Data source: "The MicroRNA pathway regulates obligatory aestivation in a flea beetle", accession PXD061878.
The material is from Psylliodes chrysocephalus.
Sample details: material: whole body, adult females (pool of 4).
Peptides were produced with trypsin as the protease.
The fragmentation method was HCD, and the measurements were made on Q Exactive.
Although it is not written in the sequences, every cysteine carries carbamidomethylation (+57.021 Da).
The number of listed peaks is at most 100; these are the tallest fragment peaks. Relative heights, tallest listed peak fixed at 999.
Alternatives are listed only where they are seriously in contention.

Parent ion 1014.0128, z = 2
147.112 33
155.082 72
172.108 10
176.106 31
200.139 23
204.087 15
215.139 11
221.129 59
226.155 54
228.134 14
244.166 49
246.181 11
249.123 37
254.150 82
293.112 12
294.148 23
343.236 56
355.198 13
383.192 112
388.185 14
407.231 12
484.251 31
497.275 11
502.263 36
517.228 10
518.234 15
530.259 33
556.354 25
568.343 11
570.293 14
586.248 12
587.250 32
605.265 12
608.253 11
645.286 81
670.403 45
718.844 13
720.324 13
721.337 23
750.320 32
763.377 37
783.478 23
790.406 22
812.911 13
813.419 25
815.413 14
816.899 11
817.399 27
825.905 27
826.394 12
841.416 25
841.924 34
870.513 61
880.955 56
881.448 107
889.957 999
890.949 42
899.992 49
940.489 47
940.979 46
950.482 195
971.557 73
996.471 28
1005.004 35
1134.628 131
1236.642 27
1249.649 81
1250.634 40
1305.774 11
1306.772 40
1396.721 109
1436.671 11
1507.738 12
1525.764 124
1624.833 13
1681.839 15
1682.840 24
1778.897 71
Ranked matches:
#1 FTPGVEFDYTSLNGRPVK - firm
Monoisotopic mass: 2026.0160 Da
Bonds covered: 16 of 17
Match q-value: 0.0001
Organism: Psylliodes chrysocephalus
Order not shown by the fragments: G14-R15
Peak identities:
y1 147.112
y2 246.181
y3 343.236
y5 556.354
y6 670.403
y7 783.478
y8 870.513
y9 971.557
y10 1134.628
y11 1249.649
y12 1396.721
y13 1525.764
y13++ 763.377
y14 1624.833
y14++ 812.911
y15 1681.839
y15++ 841.416
y16 1778.897
y16++ 889.957
y17++ 940.489
b2 249.123
b5 502.263
b17++ 940.979
y13-H2O 1507.738
y16-H2O++ 880.955
y16-NH3++ 881.448
b5-H2O 484.251
a2 221.129
precursor-H2O++ 1005.004
internal PG 155.082
internal LN-CO 200.139
internal LN 228.134
internal PGV 254.150
internal TPGV 355.198
internal PGVE 383.192
internal PGVEF 530.259
internal PGVEFD 645.286
y14++ iso1 813.419
y15++ iso1 841.924
y15 iso1 1682.840